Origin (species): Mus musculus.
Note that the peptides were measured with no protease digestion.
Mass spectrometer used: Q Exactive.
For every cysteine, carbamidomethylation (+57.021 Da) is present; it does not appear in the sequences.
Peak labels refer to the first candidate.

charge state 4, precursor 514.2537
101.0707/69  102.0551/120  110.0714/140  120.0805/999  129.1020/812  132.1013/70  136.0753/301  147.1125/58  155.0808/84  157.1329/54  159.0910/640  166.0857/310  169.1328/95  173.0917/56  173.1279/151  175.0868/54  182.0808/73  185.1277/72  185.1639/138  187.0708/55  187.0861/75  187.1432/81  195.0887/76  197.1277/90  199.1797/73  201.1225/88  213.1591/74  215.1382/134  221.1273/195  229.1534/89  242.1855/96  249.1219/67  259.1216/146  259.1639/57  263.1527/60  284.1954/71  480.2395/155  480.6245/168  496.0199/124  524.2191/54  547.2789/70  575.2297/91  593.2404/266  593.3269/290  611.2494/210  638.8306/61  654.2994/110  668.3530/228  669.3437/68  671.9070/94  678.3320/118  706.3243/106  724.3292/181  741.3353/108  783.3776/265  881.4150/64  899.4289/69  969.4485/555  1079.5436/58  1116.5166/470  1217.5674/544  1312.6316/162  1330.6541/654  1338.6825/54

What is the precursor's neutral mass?
2052.986 Da, i.e. (m/z − 1.00728) × 4.

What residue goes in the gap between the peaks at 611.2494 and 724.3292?
Here the gap is 113.0798, a match for leucine or isoleucine (L/I) with its residue mass of 113.0841.

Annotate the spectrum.
147.1125 is y1 | 668.3530 is y5 | 783.3776 is y6 | 969.4485 is y7 | 1116.5166 is y8 | 1217.5674 is y9 | 1330.6541 is y10 | 195.0887 is b2 | 524.2191 is b7 | 611.2494 is b8 | 724.3292 is b9 | 129.1020 is y1-18 | 1312.6316 is y10-18 | 593.2404 is b8-18 | 706.3243 is b9-18 | 173.1279 is int SI-28 | 187.0708 is int DA | 187.1432 is int LT-28 | 197.1277 is int LT-18 | 201.1225 is int SI | 215.1382 is int LT | 221.1273 is int TF-28 | 249.1219 is int TF | 110.0714 is imm(H) | 120.0805 is imm(F) | 136.0753 is imm(Y) | 159.0910 is imm(W)

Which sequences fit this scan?
GHGAGGSSILTFWDARMYK
Conf.: confident